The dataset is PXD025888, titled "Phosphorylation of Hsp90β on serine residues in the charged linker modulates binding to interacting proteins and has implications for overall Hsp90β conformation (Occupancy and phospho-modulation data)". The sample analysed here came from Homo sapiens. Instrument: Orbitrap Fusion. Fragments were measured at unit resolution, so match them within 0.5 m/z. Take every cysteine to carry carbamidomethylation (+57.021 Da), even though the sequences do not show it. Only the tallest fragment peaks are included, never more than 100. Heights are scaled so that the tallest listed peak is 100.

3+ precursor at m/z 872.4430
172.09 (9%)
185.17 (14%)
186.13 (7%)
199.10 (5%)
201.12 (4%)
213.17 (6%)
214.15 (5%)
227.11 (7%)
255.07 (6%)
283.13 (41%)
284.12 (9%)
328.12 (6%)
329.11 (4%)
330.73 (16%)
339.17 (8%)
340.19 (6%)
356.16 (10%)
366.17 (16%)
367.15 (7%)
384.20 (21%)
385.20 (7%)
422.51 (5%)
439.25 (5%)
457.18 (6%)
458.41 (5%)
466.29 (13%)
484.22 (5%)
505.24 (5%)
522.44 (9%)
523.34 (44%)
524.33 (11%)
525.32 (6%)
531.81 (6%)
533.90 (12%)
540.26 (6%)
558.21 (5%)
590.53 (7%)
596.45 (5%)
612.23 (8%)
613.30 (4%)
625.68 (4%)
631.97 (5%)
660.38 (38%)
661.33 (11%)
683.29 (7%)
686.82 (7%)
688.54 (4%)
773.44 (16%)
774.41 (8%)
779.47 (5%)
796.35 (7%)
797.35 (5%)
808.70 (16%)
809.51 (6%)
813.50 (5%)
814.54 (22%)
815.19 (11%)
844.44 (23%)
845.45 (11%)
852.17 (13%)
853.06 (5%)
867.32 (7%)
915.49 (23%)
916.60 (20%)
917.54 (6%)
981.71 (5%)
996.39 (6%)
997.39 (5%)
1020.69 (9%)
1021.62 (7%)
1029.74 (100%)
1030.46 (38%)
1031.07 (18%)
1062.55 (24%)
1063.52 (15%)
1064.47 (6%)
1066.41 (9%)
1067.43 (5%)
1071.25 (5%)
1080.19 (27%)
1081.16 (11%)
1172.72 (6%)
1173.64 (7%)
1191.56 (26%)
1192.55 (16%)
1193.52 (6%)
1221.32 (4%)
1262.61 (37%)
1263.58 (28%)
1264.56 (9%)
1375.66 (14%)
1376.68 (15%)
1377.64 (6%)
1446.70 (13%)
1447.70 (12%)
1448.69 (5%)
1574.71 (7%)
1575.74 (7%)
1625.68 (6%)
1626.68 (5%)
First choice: SSPGQTPEEGAQALAEFAALHGPALR[Label:13C(6)15N(4)] (99%)
Mods: a heavy SILAC label on R26
Molecular formula: C107[13C]6H177N29[15N]4O38
Calculated mass: 2614.3015 Da
Mass error: +2.2 ppm
Cleavages seen: 17 of 25
From protein: Tubulin--tyrosine ligase-like protein 12 (TTLL12, Q14166)
Species: Homo sapiens
Order taken from the database: G4-Q5, P7-E9, G10-Q12, P23-L25
Peak assignments: 1029.74 -> y20(2+); 523.34 -> y5; 660.38 -> y6; 1262.61 -> y12; 1263.58 -> y12 M+1; 1080.19 -> y21(2+); 1191.56 -> y11; 1062.55 -> y10; 844.44 -> y8; 915.49 -> y9; 814.54 -> y16-18(2+) or y24(3+); 773.44 -> y7; 330.73 -> y6(2+); 1192.55 -> y11 M+1; 1063.52 -> y10 M+1; 1376.68 -> y13 M+1; 1375.66 -> y13; 185.17 -> y1; 466.29 -> y4; 1446.70 -> y14; 852.17 -> y17(2+); 1447.70 -> y14 M+1; 524.33 -> y5 M+1; 661.33 -> y6 M+1; 845.45 -> y8 M+1; 1066.41 -> b22-18(2+); 1020.69 -> y20-18(2+); 774.41 -> y7 M+1; 1173.64 -> y11-18; 457.18 -> b5; 1172.72 -> y23(2+); 540.26 -> b6-18; 531.81 -> y10(2+); 631.97 -> y12(2+); 505.24 -> y5-18; 558.21 -> b6; 596.45 -> y11(2+); 688.54 -> y13(2+); 1221.32 -> y24(2+)